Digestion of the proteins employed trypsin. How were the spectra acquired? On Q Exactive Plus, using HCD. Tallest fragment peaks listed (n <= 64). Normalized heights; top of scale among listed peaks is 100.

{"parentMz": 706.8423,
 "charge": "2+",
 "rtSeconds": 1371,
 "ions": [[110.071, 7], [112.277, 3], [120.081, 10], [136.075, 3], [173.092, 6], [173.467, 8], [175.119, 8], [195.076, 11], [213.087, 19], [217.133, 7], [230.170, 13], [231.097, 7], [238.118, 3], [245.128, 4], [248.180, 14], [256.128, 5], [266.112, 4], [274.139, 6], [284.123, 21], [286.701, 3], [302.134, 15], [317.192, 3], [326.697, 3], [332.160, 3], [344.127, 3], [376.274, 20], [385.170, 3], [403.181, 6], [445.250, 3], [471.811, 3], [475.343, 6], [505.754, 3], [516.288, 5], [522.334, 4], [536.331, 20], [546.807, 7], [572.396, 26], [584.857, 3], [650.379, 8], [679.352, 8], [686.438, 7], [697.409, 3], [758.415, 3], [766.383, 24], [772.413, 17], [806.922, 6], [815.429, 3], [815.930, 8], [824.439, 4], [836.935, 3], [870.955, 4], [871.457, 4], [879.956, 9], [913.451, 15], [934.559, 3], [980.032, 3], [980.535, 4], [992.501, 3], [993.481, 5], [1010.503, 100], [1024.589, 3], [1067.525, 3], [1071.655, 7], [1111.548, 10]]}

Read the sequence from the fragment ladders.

The precursor at m/z 706.8423, charge 2+, has a neutral mass of 1411.670 Da.

y-ion ladder, read starting at the C-terminus, from H2O plus a proton (19.018):
y1 175.119: +156.101 = R
y3 317.192: +142.073 = maybe A + A
y4 445.250: +128.058 = Q
y5 516.288: +71.038 = A
y6 679.352: +163.064 = Y
y7 766.383: +87.031 = S
y8 913.451: +147.068 = F
y9 1010.503: +97.052 = P
y10 1111.548: +101.045 = T
From the last y ion to the whole peptide (MH+): 301.13 = an unassigned stretch

b ladder from the N-terminus, baseline proton = 1.007:
b2 231.097: +230.090 = a gap that may be E + T, or M + V (this step gives no order)
b3 302.134: +71.037 = A
b4 403.181: +101.047 = T

Combined: [230.090]ATPFSYAQ[142.073]R. These steps give only the mass of each gap.

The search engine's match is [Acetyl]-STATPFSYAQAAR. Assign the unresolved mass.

[Acetyl]-ST weighs 230.090, for the gap of 230.090.
AA weighs 142.074, for the gap of 142.073.
Calculated mass 1411.673 Da; observed 1411.670 Da.

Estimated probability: 0.99
What each peak is:
| m/z | ion |
|---|---|
| 175.119 | y1 |
| 317.192 | y3 |
| 445.250 | y4 |
| 516.288 | y5 |
| 679.352 | y6 |
| 766.383 | y7 |
| 913.451 | y8 |
| 1010.503 | y9 |
| 505.754 | y9^2+ |
| 1111.548 | y10 |
| 231.097 | b2 |
| 302.134 | b3 |
| 403.181 | b4 |
| 992.501 | y9-H2O |
| 993.481 | y9-NH3 |
| 213.087 | b2-H2O |
| 284.123 | b3-H2O |
| 385.170 | b4-H2O |
| 274.139 | a3 |
| 173.092 | int(TA) |
| 217.133 | int(PF-CO) |
| 245.128 | int(PF) |
| 332.160 | int(PFS) |
| 120.081 | imm. F |
| 136.075 | imm. Y |